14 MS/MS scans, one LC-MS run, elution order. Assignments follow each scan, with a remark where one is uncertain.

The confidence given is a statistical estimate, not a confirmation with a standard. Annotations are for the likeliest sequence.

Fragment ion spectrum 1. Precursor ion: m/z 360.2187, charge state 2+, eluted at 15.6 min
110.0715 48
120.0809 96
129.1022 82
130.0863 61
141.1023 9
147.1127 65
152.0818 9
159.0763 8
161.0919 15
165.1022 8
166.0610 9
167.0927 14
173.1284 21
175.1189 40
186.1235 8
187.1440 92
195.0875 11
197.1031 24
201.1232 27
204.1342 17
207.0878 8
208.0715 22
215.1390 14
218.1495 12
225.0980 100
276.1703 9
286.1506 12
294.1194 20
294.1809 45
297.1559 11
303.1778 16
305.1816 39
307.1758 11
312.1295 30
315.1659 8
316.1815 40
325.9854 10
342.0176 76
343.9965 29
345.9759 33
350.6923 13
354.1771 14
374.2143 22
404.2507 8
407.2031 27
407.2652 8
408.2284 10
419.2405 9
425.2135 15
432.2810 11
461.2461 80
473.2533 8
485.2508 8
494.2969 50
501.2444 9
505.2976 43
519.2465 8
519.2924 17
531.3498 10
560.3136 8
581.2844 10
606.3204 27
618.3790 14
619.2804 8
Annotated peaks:
y_1: 147.1127
y_2: 218.1495
y_4: 432.2810
y_5: 531.3498
y_6: 618.3790
y_1-H2O: 129.1022
y_1-NH3: 130.0863
y_2-NH3: 201.1232
a_2: 161.0919
Matches:
#1 TSVTIAK | 0.90
Monoisotopic mass: 718.4225 Da
Explained intensity: 18%
Cleavages seen: 5 of 6

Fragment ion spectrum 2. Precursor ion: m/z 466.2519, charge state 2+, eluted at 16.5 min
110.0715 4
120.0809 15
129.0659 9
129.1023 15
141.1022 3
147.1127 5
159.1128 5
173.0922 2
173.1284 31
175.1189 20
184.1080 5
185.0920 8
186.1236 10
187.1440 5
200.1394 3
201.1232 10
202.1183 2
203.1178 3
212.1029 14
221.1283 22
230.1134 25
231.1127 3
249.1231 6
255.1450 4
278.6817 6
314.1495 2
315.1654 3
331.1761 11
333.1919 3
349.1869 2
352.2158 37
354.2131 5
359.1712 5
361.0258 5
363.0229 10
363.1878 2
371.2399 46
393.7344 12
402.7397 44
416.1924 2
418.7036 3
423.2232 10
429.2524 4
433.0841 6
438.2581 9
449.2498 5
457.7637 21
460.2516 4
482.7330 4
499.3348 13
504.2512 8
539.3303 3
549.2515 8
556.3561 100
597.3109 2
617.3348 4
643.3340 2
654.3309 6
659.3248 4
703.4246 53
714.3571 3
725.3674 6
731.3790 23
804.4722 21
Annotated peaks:
y_1: 175.1189
y_4: 504.2512
y_5: 617.3348
y_6: 731.3790
b_2: 201.1232
b_3: 315.1654
b_6: 643.3340
y_6-NH3: 714.3571
a_2: 173.1284
Matches:
#1 TVNITNNR | 0.90
Monoisotopic mass: 930.4883 Da
Explained intensity: 14%
Cleavages seen: 5 of 7

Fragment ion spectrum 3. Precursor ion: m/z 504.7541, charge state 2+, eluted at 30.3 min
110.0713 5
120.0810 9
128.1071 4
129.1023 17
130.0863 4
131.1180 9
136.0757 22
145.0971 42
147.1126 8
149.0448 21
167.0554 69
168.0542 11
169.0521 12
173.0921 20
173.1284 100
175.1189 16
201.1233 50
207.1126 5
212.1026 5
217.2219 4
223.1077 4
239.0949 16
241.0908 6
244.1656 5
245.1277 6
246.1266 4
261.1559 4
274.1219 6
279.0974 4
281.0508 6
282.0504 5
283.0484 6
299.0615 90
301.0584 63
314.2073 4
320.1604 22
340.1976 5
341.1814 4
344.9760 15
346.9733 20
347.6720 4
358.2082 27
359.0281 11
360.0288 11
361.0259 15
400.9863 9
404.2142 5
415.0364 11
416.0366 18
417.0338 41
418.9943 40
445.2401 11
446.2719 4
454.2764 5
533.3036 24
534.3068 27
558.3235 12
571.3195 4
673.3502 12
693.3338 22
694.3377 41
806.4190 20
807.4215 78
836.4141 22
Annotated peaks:
y_1: 147.1126
y_2: 261.1559
y_3: 358.2082
y_4: 445.2401
y_5: 558.3235
y_6: 673.3502
y_7: 836.4141
b_2: 173.0921
y_1-H2O: 129.1023
y_1-NH3: 130.0863
y_3-H2O: 340.1976
y_3-NH3: 341.1814
a_2: 145.0971
immonium Y: 136.0757
Matches:
#1 TAYDLSPNK | 0.99
Monoisotopic mass: 1007.4924 Da
Explained intensity: 18%
Cleavages seen: 7 of 8
Probable co-eluting peptide: TVLC[Carbamidomethyl]SATVR/2 at m/z 503.77, with y_1 175.1189, b_2 201.1233, b_3 314.2073, y_4 446.2719, y_5 533.3036, y_6 693.3338, y_7 806.4190

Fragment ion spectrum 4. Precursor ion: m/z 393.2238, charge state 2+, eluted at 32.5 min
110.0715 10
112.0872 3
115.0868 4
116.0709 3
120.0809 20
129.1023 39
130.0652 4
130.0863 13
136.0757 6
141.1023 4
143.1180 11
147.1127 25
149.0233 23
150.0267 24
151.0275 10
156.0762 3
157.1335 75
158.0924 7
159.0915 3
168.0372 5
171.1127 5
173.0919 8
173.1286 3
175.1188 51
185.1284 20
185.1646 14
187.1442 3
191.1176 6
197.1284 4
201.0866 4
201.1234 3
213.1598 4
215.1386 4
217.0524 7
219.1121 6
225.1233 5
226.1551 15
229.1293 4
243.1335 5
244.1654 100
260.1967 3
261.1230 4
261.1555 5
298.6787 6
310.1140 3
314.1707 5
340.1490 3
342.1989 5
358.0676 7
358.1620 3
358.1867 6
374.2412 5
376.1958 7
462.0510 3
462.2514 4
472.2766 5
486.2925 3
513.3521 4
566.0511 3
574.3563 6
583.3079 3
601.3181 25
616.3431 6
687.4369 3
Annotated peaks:
y_1: 147.1127
y_2: 244.1654
y_4: 472.2766
y_5: 601.3181
b_2: 185.1284
b_3: 314.1707
y_1-H2O: 129.1023
y_1-NH3: 130.0863
y_2-H2O: 226.1551
y_5-H2O: 583.3079
a_2: 157.1335
ELD-H2O internal: 340.1490
ELD internal: 358.1620
Matches:
#1 AIELDPK | 0.60
#2 AIEIDPK | 0.20
Mass alone cannot separate the I and L versions.

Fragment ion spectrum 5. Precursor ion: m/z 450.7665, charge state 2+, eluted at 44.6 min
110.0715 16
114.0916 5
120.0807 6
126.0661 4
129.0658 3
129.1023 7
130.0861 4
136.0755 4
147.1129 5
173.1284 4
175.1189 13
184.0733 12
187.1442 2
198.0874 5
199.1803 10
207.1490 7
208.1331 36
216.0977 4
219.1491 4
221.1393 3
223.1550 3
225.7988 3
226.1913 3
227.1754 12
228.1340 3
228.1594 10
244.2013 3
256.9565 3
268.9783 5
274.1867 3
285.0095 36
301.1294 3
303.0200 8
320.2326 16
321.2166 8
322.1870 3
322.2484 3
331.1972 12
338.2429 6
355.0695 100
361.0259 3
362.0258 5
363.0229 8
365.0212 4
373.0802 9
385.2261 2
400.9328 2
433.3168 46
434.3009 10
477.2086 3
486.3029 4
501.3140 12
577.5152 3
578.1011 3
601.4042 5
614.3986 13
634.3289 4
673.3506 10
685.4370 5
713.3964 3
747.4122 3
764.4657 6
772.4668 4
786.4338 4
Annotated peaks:
y_1: 175.1189
y_2: 274.1867
y_4: 501.3140
y_5: 614.3986
y_6: 685.4370
y_7: 772.4668
b_2: 129.0658
b_3: 216.0977
b_3-H2O: 198.0874
Matches:
#1 AGSALNLVR | 0.90
Monoisotopic mass: 899.5189 Da
Explained intensity: 11%
Cleavages seen: 6 of 8

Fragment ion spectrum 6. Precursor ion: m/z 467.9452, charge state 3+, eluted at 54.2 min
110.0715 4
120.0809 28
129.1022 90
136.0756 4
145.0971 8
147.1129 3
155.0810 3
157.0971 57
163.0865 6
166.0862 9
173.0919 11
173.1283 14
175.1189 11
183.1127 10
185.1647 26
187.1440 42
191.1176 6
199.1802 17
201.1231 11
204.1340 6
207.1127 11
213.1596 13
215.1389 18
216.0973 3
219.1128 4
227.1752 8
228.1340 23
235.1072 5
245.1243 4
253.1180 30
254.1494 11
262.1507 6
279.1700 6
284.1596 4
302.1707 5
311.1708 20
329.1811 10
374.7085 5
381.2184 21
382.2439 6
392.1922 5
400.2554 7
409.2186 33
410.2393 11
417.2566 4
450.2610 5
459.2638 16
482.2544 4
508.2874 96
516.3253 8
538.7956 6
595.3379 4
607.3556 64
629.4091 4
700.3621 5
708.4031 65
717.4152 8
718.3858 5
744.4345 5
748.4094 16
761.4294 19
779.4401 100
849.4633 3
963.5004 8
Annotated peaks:
y_1: 147.1129
y_2: 204.1340
y_4: 400.2554
y_7: 748.4094
y_7++: 374.7085
y_8: 849.4633
y_9: 963.5004
y_9++: 482.2544
y_10++: 538.7956
y_11++: 595.3379
b_2: 213.1596
y_1-H2O: 129.1022
y_4-H2O: 382.2439
a_2: 185.1647
immonium H: 110.0715
Matches:
#1 VLIINTPHNPVGK | 0.90
Monoisotopic mass: 1400.8140 Da
Explained intensity: 19%
Cleavages seen: 8 of 12
Probable co-eluting peptide: GVATVVFSR/2 at m/z 468.27, with b_2 157.0971, y_1 175.1189, b_3 228.1340, y_2 262.1507, b_4 329.1811, y_3 409.2186, y_4 508.2874, y_5 607.3556, y_6 708.4031, y_7 779.4401

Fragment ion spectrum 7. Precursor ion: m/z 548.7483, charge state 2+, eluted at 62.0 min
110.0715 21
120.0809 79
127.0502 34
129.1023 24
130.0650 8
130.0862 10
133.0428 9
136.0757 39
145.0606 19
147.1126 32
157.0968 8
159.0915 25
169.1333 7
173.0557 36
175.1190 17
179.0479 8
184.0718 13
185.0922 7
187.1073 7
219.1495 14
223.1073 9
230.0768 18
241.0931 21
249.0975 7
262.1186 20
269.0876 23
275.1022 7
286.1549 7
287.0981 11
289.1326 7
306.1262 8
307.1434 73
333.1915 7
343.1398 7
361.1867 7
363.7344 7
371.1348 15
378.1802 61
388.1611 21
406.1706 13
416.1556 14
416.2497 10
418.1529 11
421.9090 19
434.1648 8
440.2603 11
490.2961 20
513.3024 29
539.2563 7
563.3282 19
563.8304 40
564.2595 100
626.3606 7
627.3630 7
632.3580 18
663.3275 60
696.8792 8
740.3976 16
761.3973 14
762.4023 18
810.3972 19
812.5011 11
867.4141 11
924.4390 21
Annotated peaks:
y_1: 147.1126
y_2: 307.1434
y_3: 378.1802
y_4: 564.2595
y_5: 663.3275
y_6: 810.3972
y_7: 867.4141
y_8: 924.4390
b_2: 173.0557
b_3: 230.0768
b_4: 287.0981
b_5: 434.1648
y_1-H2O: 129.1023
y_1-NH3: 130.0862
y_2-H2O: 289.1326
b_4-H2O: 269.0876
b_5-H2O: 416.1556
a_2: 145.0606
a_5: 406.1706
GGF internal: 262.1186
VW internal: 286.1549
GGFV internal: 361.1867
WAC[Carbamidomethyl] internal: 418.1529
immonium F: 120.0809
immonium C(cam): 133.0428
immonium W: 159.0915
Matches:
#1 GDGGFVWAC[Carbamidomethyl]K | 0.99
Monoisotopic mass: 1095.4808 Da
Explained intensity: 57%
Cleavages seen: 8 of 9

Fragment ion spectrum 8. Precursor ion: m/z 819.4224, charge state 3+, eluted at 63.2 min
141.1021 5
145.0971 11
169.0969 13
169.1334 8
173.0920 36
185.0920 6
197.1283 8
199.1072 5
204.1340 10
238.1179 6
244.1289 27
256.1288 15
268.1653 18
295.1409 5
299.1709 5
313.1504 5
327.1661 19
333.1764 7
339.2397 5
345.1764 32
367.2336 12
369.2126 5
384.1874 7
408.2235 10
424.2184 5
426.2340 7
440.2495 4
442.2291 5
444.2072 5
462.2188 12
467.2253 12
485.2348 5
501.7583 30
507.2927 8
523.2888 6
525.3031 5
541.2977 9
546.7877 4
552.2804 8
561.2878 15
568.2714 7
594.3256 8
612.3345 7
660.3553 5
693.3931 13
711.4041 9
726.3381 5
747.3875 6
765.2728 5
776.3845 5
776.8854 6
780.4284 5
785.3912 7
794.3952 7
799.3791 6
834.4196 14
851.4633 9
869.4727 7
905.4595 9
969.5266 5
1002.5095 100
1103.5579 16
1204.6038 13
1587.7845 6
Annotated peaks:
y_2: 204.1340
y_3: 333.1764
y_4: 462.2188
y_5: 561.2878
y_6: 660.3553
y_7: 747.3875
y_8: 834.4196
y_9: 905.4595
y_10: 1002.5095
y_10++: 501.7583
y_11: 1103.5579
y_11++: 552.2804
y_12: 1204.6038
y_17: 1587.7845
y_17++: 794.3952
b_2: 173.0920
b_3: 244.1289
b_4: 345.1764
b_5: 442.2291
b_6: 541.2977
b_7: 612.3345
b_8: 711.4041
b_10: 869.4727
y_4-H2O: 444.2072
y_17-H2O++: 785.3912
b_4-H2O: 327.1661
b_5-H2O: 424.2184
b_6-H2O: 523.2888
b_7-H2O: 594.3256
b_8-H2O: 693.3931
b_9-H2O: 780.4284
b_10-H2O: 851.4633
a_2: 145.0971
AP-CO internal: 141.1021
AP internal: 169.0969
PV-CO internal: 169.1334
PV internal: 197.1283
TP internal: 199.1072
SAP-H2O internal: 238.1179
SAP internal: 256.1288
PVA internal: 268.1653
PASG internal: 313.1504
PVAV internal: 367.2336
ATPV internal: 369.2126
PASGA internal: 384.1874
PASGAT internal: 485.2348
PVAVSA internal: 525.3031
Matches:
#1 TAATPVAVSAPASGATTPASSVVEEGK | 0.99
Monoisotopic mass: 2455.2442 Da
Explained intensity: 85%
Cleavages seen: 19 of 26

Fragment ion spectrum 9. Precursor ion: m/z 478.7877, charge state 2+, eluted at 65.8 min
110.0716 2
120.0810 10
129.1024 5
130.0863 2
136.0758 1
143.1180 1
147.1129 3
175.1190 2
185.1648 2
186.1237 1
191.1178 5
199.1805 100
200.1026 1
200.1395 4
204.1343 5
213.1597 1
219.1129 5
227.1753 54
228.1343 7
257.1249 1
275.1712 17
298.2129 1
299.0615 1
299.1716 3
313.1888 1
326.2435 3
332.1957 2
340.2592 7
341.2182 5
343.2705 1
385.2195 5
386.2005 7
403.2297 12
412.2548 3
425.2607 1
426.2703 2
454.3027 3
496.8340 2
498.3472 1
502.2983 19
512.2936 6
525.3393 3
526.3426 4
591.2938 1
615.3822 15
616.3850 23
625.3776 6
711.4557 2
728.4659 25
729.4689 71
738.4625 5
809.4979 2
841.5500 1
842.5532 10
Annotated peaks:
y_1: 175.1190
y_3: 425.2607
y_4: 512.2936
y_5: 625.3776
y_5++: 313.1888
y_6: 738.4625
y_7: 809.4979
b_2: 219.1129
b_3: 332.1957
a_2: 191.1178
immonium H: 110.0716
immonium F: 120.0810
Matches:
#1 FALLSHLR | 0.90
Monoisotopic mass: 955.5603 Da
Explained intensity: 10%
Cleavages seen: 6 of 7
Probable co-eluting peptide: IILLVQAGK/2 at m/z 477.82, with y_1 147.1129, y_2 204.1343, b_2 227.1753, y_3 275.1712, b_3 340.2592, y_4 403.2297, y_5 502.2983, y_6 615.3822, y_7 728.4659, y_8 841.5500

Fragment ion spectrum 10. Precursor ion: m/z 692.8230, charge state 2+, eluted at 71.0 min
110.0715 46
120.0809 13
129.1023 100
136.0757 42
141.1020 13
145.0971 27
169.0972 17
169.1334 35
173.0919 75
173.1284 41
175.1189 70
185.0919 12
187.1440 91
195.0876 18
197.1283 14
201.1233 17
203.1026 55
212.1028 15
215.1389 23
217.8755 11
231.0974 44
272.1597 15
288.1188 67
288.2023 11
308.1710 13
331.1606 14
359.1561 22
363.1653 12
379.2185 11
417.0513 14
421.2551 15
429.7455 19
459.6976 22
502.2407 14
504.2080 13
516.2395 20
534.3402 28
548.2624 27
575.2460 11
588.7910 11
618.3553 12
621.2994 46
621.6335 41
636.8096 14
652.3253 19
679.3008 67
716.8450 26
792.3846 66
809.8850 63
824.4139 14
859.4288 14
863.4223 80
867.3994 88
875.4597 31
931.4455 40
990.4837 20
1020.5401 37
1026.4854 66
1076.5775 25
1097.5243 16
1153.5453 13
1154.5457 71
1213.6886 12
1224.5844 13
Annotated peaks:
y_1: 175.1189
y_4: 548.2624
y_5: 679.3008
y_6: 792.3846
y_7: 863.4223
y_8: 1026.4854
y_9: 1097.5243
y_10: 1154.5457
b_2: 231.0974
b_3: 288.1188
b_4: 359.1561
b_5-H2O: 504.2080
b_6-H2O: 575.2460
a_2: 203.1026
a_4: 331.1606
GAYA internal: 363.1653
immonium Y: 136.0757
Matches:
#1 TEGAYAIMNQMR | 0.99
Monoisotopic mass: 1383.6275 Da
Explained intensity: 37%
Cleavages seen: 8 of 11
Probable co-eluting peptide: TAVPASIHC[Carbamidomethyl]DHLIQAYDGAESDLKR/4 at m/z 692.59, with b_2 173.0919, b_3 272.1597, y_5 618.3553, y_8 875.4597, y_9 990.4837, y_10 1153.5453, y_11 1224.5844

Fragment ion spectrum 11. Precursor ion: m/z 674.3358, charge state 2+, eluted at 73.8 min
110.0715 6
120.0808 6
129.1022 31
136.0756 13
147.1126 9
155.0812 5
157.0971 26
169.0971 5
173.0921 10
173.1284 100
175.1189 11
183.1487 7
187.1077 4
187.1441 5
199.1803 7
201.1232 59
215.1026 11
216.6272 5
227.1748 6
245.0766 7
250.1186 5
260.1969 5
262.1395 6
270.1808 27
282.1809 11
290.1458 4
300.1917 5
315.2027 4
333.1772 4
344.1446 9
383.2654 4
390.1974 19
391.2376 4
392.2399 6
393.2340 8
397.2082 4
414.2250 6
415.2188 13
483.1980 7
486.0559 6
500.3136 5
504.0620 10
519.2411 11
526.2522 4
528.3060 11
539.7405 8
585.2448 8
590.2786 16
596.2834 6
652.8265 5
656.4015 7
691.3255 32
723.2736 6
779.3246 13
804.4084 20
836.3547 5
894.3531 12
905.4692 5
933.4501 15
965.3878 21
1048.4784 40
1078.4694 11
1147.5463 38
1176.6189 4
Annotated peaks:
y_1: 147.1126
y_2: 262.1395
y_3: 333.1772
y_4: 390.1974
y_5: 519.2411
y_6: 590.2786
y_7: 691.3255
y_8: 804.4084
y_9: 933.4501
y_10: 1048.4784
y_11: 1147.5463
b_2: 201.1232
b_3: 300.1917
b_4: 415.2188
y_1-H2O: 129.1022
b_3-H2O: 282.1809
b_4-H2O: 397.2082
b_5-H2O: 526.2522
a_2: 173.1284
TA-H2O internal: 155.0812
TA internal: 173.0921
VD-CO internal: 187.1077
VD internal: 215.1026
DE internal: 245.0766
VDE internal: 344.1446
Matches:
#1 SIVDELTAEGADK | 0.99
Monoisotopic mass: 1346.6565 Da
Explained intensity: 60%
Cleavages seen: 11 of 12

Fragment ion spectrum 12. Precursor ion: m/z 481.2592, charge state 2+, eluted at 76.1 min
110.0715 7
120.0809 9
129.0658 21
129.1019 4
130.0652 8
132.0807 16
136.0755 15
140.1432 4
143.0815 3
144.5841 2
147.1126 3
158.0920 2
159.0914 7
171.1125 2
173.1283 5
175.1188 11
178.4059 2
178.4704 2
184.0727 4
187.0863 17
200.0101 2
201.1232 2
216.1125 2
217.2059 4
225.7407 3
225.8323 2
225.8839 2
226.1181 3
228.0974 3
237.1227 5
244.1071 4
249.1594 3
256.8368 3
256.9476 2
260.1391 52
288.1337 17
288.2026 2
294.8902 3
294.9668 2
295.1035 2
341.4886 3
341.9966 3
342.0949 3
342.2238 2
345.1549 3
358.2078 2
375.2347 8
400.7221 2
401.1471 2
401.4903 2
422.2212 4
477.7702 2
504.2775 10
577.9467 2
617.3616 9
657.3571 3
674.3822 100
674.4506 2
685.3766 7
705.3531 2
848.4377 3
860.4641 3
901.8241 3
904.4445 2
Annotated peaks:
y_1: 175.1188
y_2: 288.2026
y_3: 375.2347
y_4: 504.2775
y_5: 617.3616
y_6: 674.3822
y_7: 860.4641
b_2: 288.1337
b_3: 345.1549
y_1-NH3: 158.0920
y_3-NH3: 358.2078
y_6-NH3: 657.3571
y_7-NH3++: 422.2212
a_2: 260.1391
GL internal: 171.1125
SL-CO internal: 173.1283
SL internal: 201.1232
WG-CO internal: 216.1125
WG internal: 244.1071
immonium W: 159.0914
Matches:
#1 TWGLESLR | 0.99
Monoisotopic mass: 960.5029 Da
Explained intensity: 56%
Cleavages seen: 7 of 7

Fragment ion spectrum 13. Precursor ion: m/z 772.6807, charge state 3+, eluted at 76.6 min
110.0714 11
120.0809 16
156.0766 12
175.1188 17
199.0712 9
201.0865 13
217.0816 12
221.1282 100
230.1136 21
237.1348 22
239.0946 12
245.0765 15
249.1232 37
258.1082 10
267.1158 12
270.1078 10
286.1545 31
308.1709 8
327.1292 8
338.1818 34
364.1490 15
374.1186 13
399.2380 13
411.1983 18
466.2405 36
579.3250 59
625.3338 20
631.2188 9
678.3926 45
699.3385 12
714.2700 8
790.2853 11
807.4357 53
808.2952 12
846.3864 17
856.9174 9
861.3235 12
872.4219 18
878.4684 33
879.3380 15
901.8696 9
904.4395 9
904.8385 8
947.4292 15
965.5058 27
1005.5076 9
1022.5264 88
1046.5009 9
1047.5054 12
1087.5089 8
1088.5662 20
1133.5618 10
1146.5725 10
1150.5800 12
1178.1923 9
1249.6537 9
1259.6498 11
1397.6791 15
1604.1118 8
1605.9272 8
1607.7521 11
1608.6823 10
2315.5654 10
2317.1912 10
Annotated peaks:
y_1: 175.1188
y_2: 338.1818
y_3: 466.2405
y_4: 579.3250
y_5: 678.3926
y_6: 807.4357
y_7: 878.4684
y_8: 965.5058
y_9: 1022.5264
y_10: 1150.5800
b_2: 249.1232
b_3: 364.1490
b_7: 808.2952
b_8: 879.3380
y_9-NH3: 1005.5076
y_10-NH3: 1133.5618
b_7-H2O: 790.2853
b_8-H2O: 861.3235
a_2: 221.1282
DT-H2O internal: 199.0712
AE internal: 201.0865
DT internal: 217.0816
TQ internal: 230.1136
DE internal: 245.0765
DAA internal: 258.1082
DEE internal: 374.1186
immonium F: 120.0809
Matches:
#1 TFDEEDAAADTQGSAEVLQYR | 0.99
Monoisotopic mass: 2315.0190 Da
Explained intensity: 62%
Cleavages seen: 14 of 20

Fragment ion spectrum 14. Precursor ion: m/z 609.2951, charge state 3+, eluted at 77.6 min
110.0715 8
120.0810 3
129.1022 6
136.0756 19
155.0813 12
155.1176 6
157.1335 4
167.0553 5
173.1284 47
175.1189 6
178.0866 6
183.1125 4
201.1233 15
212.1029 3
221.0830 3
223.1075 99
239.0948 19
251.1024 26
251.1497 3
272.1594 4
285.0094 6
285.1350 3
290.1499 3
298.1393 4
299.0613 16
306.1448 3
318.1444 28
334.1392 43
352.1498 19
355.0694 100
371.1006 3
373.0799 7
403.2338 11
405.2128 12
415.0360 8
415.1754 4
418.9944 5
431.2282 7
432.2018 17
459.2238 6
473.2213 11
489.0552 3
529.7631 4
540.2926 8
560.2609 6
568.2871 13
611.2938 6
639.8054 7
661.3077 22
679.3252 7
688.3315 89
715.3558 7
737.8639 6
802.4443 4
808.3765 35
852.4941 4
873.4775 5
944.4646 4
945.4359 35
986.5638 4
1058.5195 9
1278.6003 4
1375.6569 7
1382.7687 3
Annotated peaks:
y_1: 175.1189
y_3: 432.2018
y_4: 560.2609
y_5: 661.3077
y_6: 808.3765
y_7: 945.4359
y_7++: 473.2213
y_8: 1058.5195
y_8++: 529.7631
y_9++: 611.2938
y_10: 1278.6003
y_10++: 639.8054
y_11: 1375.6569
y_11++: 688.3315
y_12++: 737.8639
b_2: 251.1024
b_3: 352.1498
y_3-NH3: 415.1754
y_11-H2O++: 679.3252
b_3-H2O: 334.1392
a_2: 223.1075
PG internal: 155.0813
TV-CO internal: 173.1284
TV-H2O internal: 183.1125
TV internal: 201.1233
LH internal: 251.1497
HF internal: 285.1350
PGY internal: 318.1444
PGYL internal: 431.2282
PGYLH internal: 568.2871
PGYLHF internal: 715.3558
immonium H: 110.0715
immonium F: 120.0810
immonium Y: 136.0756
Matches:
#1 SYTVPGYLHFTQPC[Carbamidomethyl]R | 0.99
Monoisotopic mass: 1824.8617 Da
Explained intensity: 69%
Cleavages seen: 12 of 14

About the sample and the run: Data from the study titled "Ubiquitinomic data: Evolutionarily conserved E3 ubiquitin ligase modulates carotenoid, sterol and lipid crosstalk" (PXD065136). The sample analysed here came from Phaffia rhodozyma. Conditions of this sample: strain: CBS 6938; material: cells; time: 12 h culture; extract: K-ε-GG ubiquitin remnant peptide enrichment. The digesting enzyme was trypsin. Fragment spectra were generated by HCD and measured on Q Exactive HF-X.